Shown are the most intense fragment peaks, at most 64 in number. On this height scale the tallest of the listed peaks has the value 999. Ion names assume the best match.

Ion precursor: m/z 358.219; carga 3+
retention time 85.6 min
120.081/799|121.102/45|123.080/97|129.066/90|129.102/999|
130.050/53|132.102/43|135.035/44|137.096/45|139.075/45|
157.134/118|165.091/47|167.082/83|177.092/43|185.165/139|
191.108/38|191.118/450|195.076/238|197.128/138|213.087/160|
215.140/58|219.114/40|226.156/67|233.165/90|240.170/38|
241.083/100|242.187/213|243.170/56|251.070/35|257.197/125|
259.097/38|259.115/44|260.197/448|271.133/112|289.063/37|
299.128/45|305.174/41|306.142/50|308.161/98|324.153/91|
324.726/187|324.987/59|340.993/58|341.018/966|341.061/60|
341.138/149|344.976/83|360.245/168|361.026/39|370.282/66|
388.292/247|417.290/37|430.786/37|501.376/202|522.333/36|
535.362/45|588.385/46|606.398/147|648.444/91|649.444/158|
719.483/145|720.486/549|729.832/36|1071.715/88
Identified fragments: y1 +L (132.10); y2 +K (260.20); y3 +K (388.29); y4 +L (501.38); y5 +F (648.44); y5++ (324.73); y6 +A (719.48); y6++ (360.25); y2-H2O (242.19); y2-NH3 (243.17); y3-H2O (370.28); a2 (197.13); immonium F (120.08)
Proposed sequence: (-17.03)-QLEAFLKKL, probability 99%
Mods: cyclisation to pyroglutamate on the N-terminus | Chemical formula: C52H85N11O13 | Matched intensity: 30% | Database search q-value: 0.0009 | Source protein: Thioredoxin, mitochondrial (TXN2, Q99757) | Location: 156-164 | Species: Homo sapiens | Residues the ladder does not order: Q1-E3

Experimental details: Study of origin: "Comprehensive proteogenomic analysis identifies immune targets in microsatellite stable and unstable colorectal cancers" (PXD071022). Material from Homo sapiens was analysed. Note that the peptides were measured with no protease digestion. The peptides were measured on Orbitrap Ascend.